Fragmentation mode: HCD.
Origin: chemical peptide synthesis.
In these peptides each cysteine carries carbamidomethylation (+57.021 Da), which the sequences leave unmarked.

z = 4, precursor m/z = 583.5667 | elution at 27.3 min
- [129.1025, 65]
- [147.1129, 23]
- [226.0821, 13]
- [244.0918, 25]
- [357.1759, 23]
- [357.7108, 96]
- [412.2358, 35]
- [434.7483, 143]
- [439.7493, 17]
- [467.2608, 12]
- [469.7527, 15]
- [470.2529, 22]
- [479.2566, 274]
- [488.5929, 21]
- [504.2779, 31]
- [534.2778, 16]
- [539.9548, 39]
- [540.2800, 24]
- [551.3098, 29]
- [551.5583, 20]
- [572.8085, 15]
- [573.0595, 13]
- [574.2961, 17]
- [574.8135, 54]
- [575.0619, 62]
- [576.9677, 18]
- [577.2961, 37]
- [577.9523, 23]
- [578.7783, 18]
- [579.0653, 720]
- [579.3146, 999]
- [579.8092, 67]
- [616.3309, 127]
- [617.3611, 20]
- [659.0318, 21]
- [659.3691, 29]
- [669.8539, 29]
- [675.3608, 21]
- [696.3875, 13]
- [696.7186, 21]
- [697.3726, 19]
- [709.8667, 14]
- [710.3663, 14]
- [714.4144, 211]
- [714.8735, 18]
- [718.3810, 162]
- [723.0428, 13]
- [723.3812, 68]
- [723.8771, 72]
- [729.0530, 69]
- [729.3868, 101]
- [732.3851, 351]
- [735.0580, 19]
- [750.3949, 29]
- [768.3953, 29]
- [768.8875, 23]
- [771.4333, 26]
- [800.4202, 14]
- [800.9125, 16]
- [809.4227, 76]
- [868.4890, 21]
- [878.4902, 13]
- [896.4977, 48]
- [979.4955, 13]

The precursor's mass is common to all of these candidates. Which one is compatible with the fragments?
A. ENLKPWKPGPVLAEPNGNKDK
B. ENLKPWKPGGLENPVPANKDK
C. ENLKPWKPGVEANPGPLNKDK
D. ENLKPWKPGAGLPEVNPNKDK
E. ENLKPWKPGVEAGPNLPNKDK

The answer is C, ENLKPWKPGVEANPGPLNKDK. Per candidate, the matched b and y ions number 13 for A, 19 for B, 23 for C, 13 for D and 18 for E.

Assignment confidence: confident, 99%
Identified fragments:
- y1-H2O, 129.1025
- y1, 147.1129
- b2-H2O, 226.0821
- b2, 244.0918
- b3, 357.1759
- y6++, 357.7108
- internal-KPW, 412.2358
- y8++, 434.7483
- b7-H2O++, 439.7493
- b4-H2O, 467.2608
- y14+++, 479.2566
- b13+++, 488.5929
- y4, 504.2779
- b15+++, 539.9548
- y20++++, 551.3098
- y20++++ isotope, 551.5583
- precursor-H2O++++, 579.0653
- precursor-NH3++++, 579.3146
- y17+++, 616.3309
- y5, 617.3611
- y18+++, 659.0318
- y18+++ isotope, 659.3691
- y13++, 669.8539
- b12++, 675.3608
- y19+++, 696.7186
- y14-NH3++, 709.8667
- y14-NH3++ isotope, 710.3663
- y6, 714.4144
- y14++, 718.3810
- b13-H2O++, 723.3812
- b13-NH3++, 723.8771
- b20+++, 729.0530
- b20+++ isotope, 729.3868
- b13++, 732.3851
- b6-H2O, 750.3949
- y7, 771.4333
- b15-H2O++, 800.4202
- b15-NH3++, 800.9125
- b15++, 809.4227
- y8, 868.4890
- b7-H2O, 878.4902
- b7, 896.4977